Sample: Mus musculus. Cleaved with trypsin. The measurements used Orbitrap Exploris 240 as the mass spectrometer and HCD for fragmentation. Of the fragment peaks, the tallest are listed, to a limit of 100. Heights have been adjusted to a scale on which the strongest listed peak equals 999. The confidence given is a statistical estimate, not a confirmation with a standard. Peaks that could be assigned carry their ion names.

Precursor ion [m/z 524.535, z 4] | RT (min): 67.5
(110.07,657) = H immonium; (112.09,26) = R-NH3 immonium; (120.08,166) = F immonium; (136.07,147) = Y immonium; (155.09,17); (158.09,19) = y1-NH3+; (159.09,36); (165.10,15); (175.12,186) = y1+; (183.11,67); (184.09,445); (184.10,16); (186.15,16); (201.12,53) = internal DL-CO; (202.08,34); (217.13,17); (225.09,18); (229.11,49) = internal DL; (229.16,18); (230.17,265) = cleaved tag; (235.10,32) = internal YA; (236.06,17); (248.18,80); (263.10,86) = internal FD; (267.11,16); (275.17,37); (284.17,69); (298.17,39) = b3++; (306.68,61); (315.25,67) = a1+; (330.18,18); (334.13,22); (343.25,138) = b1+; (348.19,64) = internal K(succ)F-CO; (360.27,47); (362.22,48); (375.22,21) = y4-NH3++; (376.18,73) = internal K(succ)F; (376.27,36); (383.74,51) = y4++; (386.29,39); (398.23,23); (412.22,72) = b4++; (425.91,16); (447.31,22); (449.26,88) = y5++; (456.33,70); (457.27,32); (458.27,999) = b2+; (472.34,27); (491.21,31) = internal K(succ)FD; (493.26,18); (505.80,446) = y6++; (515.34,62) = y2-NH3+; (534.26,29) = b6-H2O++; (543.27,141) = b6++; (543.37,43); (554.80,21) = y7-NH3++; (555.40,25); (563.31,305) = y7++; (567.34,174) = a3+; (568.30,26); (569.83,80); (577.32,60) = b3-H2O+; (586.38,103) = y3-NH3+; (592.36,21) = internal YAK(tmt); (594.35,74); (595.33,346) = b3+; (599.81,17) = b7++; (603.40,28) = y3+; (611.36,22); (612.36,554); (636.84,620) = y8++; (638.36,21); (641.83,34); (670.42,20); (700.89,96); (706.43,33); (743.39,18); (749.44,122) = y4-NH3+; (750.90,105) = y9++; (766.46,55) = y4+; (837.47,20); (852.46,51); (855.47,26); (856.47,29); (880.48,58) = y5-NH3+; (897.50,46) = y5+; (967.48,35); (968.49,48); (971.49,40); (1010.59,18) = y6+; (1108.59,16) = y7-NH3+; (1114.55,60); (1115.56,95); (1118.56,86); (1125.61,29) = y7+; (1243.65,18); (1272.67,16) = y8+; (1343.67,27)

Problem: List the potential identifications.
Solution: {"(tmt)-LDHK(succ)FDLMYAK(tmt)R": "90%"}